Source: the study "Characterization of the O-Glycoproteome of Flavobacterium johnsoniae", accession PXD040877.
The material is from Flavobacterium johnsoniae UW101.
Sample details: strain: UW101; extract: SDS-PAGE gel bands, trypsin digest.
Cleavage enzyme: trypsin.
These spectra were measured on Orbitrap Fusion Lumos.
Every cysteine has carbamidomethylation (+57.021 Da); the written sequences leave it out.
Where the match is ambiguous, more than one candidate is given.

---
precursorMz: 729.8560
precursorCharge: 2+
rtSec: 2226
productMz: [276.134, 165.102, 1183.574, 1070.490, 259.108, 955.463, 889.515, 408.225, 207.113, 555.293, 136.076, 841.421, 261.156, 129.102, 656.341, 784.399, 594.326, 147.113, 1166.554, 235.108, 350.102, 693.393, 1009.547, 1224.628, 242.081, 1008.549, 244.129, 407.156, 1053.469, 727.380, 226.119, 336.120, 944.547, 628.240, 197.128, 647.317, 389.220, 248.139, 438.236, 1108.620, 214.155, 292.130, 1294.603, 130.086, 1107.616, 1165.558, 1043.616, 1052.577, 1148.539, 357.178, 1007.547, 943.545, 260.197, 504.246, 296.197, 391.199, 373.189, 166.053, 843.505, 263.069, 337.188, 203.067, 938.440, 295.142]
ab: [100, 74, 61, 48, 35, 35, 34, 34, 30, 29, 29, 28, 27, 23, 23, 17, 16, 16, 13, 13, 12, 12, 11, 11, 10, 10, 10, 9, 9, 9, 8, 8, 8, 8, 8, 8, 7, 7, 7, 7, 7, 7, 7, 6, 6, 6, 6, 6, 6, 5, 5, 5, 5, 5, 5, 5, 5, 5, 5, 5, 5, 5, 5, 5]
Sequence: FQLDNGGATFFNK (99%)
Molecular formula: C67H95N17O20
Mass error: +2.4 ppm
Share of listed intensity explained: 58%
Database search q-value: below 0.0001
Protein: Candidate beta-glycosidase Glycoside hydrolase family 16 (Fjoh_2434, A5FH59)
Protein positions: 203-215
Measured neutral mass: 1457.697 Da
Annotation:
147.113: y1
261.156: y2
408.225: y3
555.293: y4
656.341: y5
727.380: y6
784.399: y7
841.421: y8
955.463: y9
1070.490: y10
1183.574: y11
276.134: b2
389.220: b3
504.246: b4
129.102: y1-H2O
130.086: y1-NH3
244.129: y2-NH3
391.199: y3-NH3
938.440: y9-NH3
1053.469: y10-NH3
1165.558: y11-H2O
1166.554: y11-NH3
647.317: y12-H2O++
259.108: b2-NH3
248.139: a2
295.142: int. FF
357.178: int. QLD